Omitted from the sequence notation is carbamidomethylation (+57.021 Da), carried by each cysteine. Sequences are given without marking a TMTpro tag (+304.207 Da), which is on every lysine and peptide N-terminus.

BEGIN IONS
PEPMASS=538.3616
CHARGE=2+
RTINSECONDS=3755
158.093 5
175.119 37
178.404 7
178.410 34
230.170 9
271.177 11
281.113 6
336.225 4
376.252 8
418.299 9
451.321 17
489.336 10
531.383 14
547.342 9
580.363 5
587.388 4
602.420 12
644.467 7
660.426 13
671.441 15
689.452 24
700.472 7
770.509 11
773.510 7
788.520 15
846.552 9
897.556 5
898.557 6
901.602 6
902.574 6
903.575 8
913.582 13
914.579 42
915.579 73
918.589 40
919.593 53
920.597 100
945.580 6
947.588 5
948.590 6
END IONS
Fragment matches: y1+ +R = 175.119; y5+ = 587.388; y6+ +L = 700.472; b1+ +A = 376.252; b2+ +L = 489.336; b3+ +L = 602.420; b4+ +S = 689.452; b5+ +V = 788.520; b6+ +L = 901.602; y1-NH3+ = 158.093; y2-NH3+ = 271.177; b4-H2O+ = 671.441; b5-H2O+ = 770.509
ID: ALLSVLR
Chance of being right: 80%
Next best: ALLSVIR, 15%
Mass alone cannot separate the I and L versions.
Neutral mass: 1074.709 Da

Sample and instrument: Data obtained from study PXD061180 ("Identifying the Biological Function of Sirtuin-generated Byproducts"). Taxonomy: Homo sapiens. Sample conditions: strain: HCT116; material: cell lysate; extract: soluble fraction after 48-58 °C heat gradient; multiplexed treatments: water control, O-acetyl-ADP-ribose, ADP-ribose, nicotinamide, NAD, AMP (1 mM each). Digestion: trypsin. Recorded with HCD fragmentation (instrument: Orbitrap Fusion Lumos).